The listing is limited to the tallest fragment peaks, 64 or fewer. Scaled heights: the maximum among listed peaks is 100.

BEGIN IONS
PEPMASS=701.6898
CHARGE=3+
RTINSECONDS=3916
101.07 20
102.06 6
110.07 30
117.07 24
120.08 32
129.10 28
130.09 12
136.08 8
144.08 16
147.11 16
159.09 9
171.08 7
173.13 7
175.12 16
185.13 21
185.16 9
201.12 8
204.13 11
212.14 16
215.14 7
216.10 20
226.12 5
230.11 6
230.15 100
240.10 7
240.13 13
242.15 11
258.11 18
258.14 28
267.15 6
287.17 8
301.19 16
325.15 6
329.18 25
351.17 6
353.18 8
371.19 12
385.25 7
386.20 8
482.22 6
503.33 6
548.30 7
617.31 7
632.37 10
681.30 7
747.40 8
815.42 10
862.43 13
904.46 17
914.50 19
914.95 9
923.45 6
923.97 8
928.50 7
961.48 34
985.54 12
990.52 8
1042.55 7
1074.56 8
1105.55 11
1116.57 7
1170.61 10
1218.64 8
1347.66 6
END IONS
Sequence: [Carbamidomethyl]-SIQEIQELDKDDESLRK
Certainty: likely
Precursor neutral mass: 2102.048 Da
Assignments: a2 at 230.15, y1-H2O at 129.10, b2 at 258.14, a1 at 117.07, imm. Q at 101.07, y1 at 147.11, b2-H2O at 240.13, y7 at 862.43, internal-IQE at 371.19, y1-NH3 at 130.09, y9 at 1105.55, y5 at 632.37, y15-NH3 2+ at 914.95, y8 at 990.52, b3 at 386.20, y6 at 747.40, y10 at 1218.64, internal-IQE-H2O at 353.18, y4 at 503.33, y11 at 1347.66, imm. E at 102.06, y15 2+ at 923.45

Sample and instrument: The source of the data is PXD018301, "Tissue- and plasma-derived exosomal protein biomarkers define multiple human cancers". The study covers Homo sapiens and Mus musculus. The study profiles the proteome of exosomes and exomeres from cancer cell lines, tissue explants, plasma and other bodily fluids to find pan-exosome markers and cancer-specific exosomal protein biomarkers. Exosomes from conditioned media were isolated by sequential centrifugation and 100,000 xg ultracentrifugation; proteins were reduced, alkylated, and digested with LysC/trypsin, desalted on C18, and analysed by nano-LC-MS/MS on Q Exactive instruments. Experimental condition: strain: Pan02 (pancreatic cancer cell line); material: exosomes from cell culture supernatant; extract: sequential ultracentrifugation, tryptic digest. The enzyme used for digestion was trypsin. Spectra were acquired by HCD fragmentation.